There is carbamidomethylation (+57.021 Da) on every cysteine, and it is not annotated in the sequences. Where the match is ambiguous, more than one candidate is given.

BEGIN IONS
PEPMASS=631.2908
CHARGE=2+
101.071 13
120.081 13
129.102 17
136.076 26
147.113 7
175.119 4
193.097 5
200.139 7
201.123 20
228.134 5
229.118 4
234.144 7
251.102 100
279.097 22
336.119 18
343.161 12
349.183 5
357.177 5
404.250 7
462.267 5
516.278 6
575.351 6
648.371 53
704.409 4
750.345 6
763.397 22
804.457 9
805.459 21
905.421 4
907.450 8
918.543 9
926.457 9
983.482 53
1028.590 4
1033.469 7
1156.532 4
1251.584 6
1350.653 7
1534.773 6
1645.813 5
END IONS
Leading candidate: DYGYDPFGLSK
Conf.: very strong, 99%
Could also be: none
Formula: C59H80N12O19
Mass error: +0.6 ppm
Cleavages seen: 7 of 10
Specificity: one end was not made by the enzyme
Assigned peaks: 147.113 = y1, 234.144 = y2, 404.250 = y4, 648.371 = y6, 763.397 = y7, 926.457 = y8, 983.482 = y9, 279.097 = b2, 336.119 = b3, 129.102 = y1-H2O, 251.102 = a2, 201.123 = internal-LS, 120.081 = Imm-F, 136.076 = Imm-Y

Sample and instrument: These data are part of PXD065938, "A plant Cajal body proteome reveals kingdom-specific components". Sample: Nicotiana benthamiana. Sample details: material: leaf nuclear fractions and isolated Cajal bodies; extract: fluorescence-activated sorted nuclei and particles, crosslink reversed; method: label-free, Orbitrap Exploris 480, top20 HCD; pooled peak list. Peptides were produced with trypsin as the protease. Fragments with a clear isotope pattern were recalculated as singly charged ions.